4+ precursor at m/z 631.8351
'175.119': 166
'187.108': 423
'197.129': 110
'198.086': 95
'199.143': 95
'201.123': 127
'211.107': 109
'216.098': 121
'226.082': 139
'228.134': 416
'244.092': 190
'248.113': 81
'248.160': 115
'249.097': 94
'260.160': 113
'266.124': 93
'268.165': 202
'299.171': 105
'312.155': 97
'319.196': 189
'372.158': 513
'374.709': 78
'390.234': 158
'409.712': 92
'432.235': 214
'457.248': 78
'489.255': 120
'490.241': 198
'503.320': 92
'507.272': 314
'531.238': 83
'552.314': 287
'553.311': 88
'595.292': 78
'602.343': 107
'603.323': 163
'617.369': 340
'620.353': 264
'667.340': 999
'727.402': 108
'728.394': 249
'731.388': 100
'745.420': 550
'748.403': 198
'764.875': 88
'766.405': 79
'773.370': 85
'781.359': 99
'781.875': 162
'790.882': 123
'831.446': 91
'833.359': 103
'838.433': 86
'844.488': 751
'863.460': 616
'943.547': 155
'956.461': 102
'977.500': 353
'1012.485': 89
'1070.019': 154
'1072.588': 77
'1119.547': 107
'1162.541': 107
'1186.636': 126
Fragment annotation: 187.108 (y4-NH3^2), 198.086 (internal QS-H2O), 199.143 (internal VV), 201.123 (internal SL), 216.098 (internal QS), 226.082 (internal NE-H2O), 228.134 (internal LN), 244.092 (internal NE), 248.113 (b2-H2O), 248.160 (y2), 249.097 (b2-NH3), 266.124 (b2), 299.171 (internal NLA), 319.196 (y3), 374.709 (b6^2), 390.234 (y4), 409.712 (b7-NH3^2), 489.255 (b4-H2O), 490.241 (b4-NH3), 503.320 (y5), 507.272 (b4), 602.343 (b5-H2O), 603.323 (b5-NH3), 617.369 (y6), 620.353 (b5), 727.402 (y7-H2O), 728.394 (y7-NH3), 731.388 (b6-NH3), 745.420 (y7), 748.403 (b6), 781.875 (b14-H2O^2), 790.882 (b14^2), 844.488 (y8), 943.547 (y9), 1072.588 (y10), 1119.547 (b10-H2O), 1186.636 (y11)
Top hit: QHLQIQSSQSSLNEVVQNLAATK at M+1
How sure: 90%
Close rivals: nothing close
Explained intensity: 57%
Neutral mass: 2523.311 Da (M+1 peak)
Order not shown by the fragments: Q1-H2, L3-Q4, S7-L12, T22-K23

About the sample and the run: Source organism: Bos taurus. Conditions of this sample: strain: German Holstein; material: kidney cortex and medulla; medium: total mixed ration, 15% crude protein. Digestion was done with trypsin. Analysis was carried out on Q Exactive HF.